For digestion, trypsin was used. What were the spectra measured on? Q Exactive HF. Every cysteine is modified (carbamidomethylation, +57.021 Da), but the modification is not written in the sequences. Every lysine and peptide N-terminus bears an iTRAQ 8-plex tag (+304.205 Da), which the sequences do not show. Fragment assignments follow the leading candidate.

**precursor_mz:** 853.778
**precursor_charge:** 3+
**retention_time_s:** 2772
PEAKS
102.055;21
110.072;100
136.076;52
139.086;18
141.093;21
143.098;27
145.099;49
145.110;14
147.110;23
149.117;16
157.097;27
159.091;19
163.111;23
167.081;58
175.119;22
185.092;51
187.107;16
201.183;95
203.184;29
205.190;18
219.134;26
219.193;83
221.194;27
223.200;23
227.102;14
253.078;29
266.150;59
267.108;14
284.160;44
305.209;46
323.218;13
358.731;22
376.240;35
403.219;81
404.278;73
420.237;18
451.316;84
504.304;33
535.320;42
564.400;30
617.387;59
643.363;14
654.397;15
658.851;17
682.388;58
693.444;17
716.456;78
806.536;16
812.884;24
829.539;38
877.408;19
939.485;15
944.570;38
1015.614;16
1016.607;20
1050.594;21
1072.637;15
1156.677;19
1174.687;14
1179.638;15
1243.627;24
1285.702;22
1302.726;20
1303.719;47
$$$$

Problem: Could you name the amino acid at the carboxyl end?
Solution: Lysine, K.

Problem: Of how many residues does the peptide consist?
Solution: 16 residues in total.

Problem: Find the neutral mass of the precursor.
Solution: 2558.312 Da; that is (m/z − 1.00728) times 3.

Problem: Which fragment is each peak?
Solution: y1 at 451.316 | y2 at 564.400 | y3 at 693.444 | y4 at 806.536 | y6 at 1050.594 | y7 at 1179.638 | y8++ at 658.851 | y13++ at 939.485 | b1 at 404.278 | b2 at 535.320 | b3 at 682.388 | b8 at 1243.627 | b11++ at 812.884 | b12++ at 877.408 | a3 at 654.397 | imm E at 102.055 | imm H at 110.072 | imm Y at 136.076

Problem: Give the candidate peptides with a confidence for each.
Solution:
#1 VMFPYTAEHEDELELK | confident, 99%

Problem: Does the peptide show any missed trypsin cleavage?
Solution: Missed sites: 0.

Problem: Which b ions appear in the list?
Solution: b1, b2, b3, b8, b11 and b12.

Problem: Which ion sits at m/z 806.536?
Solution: The peak at m/z 806.536 is assigned to y4, which represents the last 4 residues (LELK), charge 1+.

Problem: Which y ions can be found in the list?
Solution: y1, y2, y3, y4, y6, y7, y8 and y13.